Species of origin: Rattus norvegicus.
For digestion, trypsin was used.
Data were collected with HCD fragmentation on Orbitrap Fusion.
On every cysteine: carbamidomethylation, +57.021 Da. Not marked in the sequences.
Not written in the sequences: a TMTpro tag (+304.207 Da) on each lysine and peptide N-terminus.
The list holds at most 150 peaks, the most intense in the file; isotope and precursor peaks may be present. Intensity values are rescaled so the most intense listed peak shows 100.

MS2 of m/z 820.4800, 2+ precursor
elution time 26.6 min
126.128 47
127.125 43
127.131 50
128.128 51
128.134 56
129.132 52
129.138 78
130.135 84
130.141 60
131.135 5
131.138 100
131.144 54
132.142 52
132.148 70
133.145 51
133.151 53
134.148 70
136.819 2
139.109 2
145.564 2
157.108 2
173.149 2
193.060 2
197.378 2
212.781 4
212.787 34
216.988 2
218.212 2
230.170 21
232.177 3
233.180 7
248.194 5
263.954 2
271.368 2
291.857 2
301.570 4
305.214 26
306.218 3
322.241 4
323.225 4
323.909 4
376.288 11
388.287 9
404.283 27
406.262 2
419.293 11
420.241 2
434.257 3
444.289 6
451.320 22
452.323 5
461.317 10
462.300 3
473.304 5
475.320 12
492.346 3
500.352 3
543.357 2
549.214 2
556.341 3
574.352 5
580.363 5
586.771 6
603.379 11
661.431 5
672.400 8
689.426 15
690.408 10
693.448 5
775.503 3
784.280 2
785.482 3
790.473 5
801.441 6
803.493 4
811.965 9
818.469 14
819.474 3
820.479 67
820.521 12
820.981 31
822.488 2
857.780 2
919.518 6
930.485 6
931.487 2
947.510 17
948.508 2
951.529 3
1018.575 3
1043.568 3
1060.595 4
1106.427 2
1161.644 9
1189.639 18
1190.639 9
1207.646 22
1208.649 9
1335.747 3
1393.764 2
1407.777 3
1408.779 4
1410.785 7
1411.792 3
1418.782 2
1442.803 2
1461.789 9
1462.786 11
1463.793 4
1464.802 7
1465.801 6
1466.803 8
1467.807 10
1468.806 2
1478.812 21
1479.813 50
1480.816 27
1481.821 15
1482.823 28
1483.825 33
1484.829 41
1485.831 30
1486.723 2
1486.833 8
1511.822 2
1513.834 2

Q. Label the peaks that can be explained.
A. 126.128 = reporter ion; 127.125 = reporter ion; 127.131 = reporter ion; 128.128 = reporter ion; 128.134 = reporter ion; 129.132 = reporter ion; 129.138 = reporter ion; 130.135 = reporter ion; 130.141 = reporter ion; 131.135 = reporter ion; 131.138 = reporter ion; 131.144 = reporter ion; 132.142 = reporter ion; 132.148 = reporter ion; 133.145 = reporter ion; 133.151 = reporter ion; 134.148 = reporter ion; 305.214 = whole tag; 306.218 = whole tag isotope; 451.320 = y1; 452.323 = y1 isotope; 461.317 = b1; 543.357 = b2-NH3; 580.363 = y2; 661.431 = a3; 672.400 = b3-NH3; 689.426 = b3; 693.448 = y3; 790.473 = a4; 801.441 = b4-NH3; 811.965 = precursor-NH3^2+; 818.469 = b4; 819.474 = b4 isotope; 820.479 = precursor^2+; 820.981 = precursor^2+ isotope; 822.488 = y4; 919.518 = a5; 930.485 = b5-NH3; 931.487 = b5-NH3 isotope; 947.510 = b5; 948.508 = b5 isotope; 951.529 = y5; 1043.568 = b6-NH3; 1060.595 = b6; 1161.644 = a7; 1189.639 = b7; 1190.639 = b7 isotope

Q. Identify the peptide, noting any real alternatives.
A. RVEEELEK
Confidence in the match: near certain
Close rivals: none